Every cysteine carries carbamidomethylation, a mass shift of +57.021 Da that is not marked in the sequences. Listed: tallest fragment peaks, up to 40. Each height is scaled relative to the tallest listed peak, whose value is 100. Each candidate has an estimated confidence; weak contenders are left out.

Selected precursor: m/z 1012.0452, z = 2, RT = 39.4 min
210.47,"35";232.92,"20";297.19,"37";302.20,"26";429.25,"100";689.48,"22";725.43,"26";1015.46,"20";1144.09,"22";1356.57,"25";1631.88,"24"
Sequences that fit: {"IINSDEVQSVVNPAKPGQK": 0.60}
Assignments: 297.19 = int(PAK) | 429.25 = y4 | 725.43 = y7

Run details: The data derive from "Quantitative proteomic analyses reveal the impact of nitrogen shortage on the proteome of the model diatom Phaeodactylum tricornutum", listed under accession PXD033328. This sample is of Phaeodactylum tricornutum origin. Experimental condition: strain: Pt1 CCMP2561; material: cells; time: 7 days. Digestion was done with trypsin. Note that the data were acquired on Q Exactive HF with HCD fragmentation.